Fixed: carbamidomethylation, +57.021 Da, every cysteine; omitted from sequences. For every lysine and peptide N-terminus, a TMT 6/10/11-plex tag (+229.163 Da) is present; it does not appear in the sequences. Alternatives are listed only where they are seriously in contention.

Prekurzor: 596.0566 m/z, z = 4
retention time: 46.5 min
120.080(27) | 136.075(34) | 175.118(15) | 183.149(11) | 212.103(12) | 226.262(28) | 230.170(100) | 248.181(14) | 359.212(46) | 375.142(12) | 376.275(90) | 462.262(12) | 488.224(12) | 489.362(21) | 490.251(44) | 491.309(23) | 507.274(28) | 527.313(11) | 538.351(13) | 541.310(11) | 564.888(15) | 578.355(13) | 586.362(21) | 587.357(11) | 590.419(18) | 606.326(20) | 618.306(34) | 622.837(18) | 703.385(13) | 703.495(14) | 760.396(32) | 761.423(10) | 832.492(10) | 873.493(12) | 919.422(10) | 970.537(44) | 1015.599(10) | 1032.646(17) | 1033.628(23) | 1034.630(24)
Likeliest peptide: EMQADDELLHPLGPDDK
Est. probability: 0.99
Could also be: none found
Mods: only the fixed ones
Chemical formula: C97[13C]8H167N23[15N]2O35S
Calculated mass: 2380.1986 Da
Precursor error: -0.6 ppm
Backbone bonds with an ion: 10 of 16
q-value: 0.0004
From protein: Serine/threonine-protein kinase RIO2 (RIOK2, Q9BVS4)
Residues whose order the peaks leave open: A4-H10
Peak identities:
120.080(27) (?) | 136.075(34) (?) | 175.118(15) (?) | 183.149(11) (?) | 212.103(12) (?) | 226.262(28) (?) | 230.170(100) (cleaved tag) | 248.181(14) (?) | 359.212(46) (b1+) | 375.142(12) (?) | 376.275(90) (y1+) | 462.262(12) (a2+) | 488.224(12) (?) | 489.362(21) (?) | 490.251(44) (b2+) | 491.309(23) (y2+) | 507.274(28) (?) | 527.313(11) (?) | 538.351(13) (?) | 541.310(11) (?) | 564.888(15) (?) | 578.355(13) (?) | 586.362(21) (?) | 587.357(11) (?) | 590.419(18) (?) | 606.326(20) (y3+) | 618.306(34) (b3+) | 622.837(18) (?) | 703.385(13) (y4+) | 703.495(14) (?) | 760.396(32) (y5+) | 761.423(10) (?) | 832.492(10) (?) | 873.493(12) (y6+) | 919.422(10) (?) | 970.537(44) (y7+) | 1015.599(10) (?) | 1032.646(17) (?) | 1033.628(23) (?) | 1034.630(24) (?)

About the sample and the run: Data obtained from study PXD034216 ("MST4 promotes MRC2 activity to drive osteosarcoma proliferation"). Biological source: Homo sapiens. Recorded for this sample: strain: SaOS-2; material: osteosarcoma cells; tmt mix: MST4 overexpression and empty vector control, three replicates each. Proteins were subjected to digestion with trypsin. Acquired on Orbitrap Fusion with HCD.